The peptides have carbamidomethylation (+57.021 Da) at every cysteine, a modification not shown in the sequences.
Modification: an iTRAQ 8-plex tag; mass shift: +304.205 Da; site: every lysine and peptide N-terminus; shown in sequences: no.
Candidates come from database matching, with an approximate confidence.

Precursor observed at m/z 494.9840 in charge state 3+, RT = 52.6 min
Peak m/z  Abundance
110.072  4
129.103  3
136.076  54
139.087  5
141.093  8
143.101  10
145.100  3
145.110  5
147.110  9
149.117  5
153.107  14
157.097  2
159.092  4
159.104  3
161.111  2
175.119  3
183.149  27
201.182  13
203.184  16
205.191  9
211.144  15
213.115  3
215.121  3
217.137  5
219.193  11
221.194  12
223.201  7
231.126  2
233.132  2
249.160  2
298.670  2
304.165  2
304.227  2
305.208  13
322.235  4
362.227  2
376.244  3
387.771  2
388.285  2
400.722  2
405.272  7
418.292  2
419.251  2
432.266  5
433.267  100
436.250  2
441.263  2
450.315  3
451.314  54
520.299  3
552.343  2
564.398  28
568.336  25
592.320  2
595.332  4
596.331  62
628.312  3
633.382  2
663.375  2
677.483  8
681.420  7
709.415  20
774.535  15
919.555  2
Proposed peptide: QYLPLIK (0.99)
Chemical formula: C57[13C]14H119N15[15N]2O16
Calculated mass: 1481.9431 Da
Error: -8.7 ppm
Intensity explained: 65%
Cleavages seen: 6 of 6
Measured neutral mass: 1481.930 Da
What each peak is: 136.076 is Imm-Y, 183.149 is int LP-28, 211.144 is int LP, 387.771 is y4^2+, 405.272 is a1, 433.267 is b1, 451.314 is y1, 564.398 is y2, 568.336 is a2, 596.331 is b2, 677.483 is y3, 681.420 is a3, 709.415 is b3, 774.535 is y4, 919.555 is b5

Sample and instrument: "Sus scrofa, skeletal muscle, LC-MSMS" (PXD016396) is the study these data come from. The sample is from Sus scrofa domesticus. Conditions of this sample: run type: fraction series; strain: Duroc x Landrace x Large White crossbred; material: longissimus dorsi skeletal muscle; multiplexed diets: control (1.31% lysine), lysine deficiency (0.83% lysine), lysine rescue, pooled reference; fraction: 8. The digesting enzyme was trypsin. These are HCD spectra acquired on Orbitrap Fusion.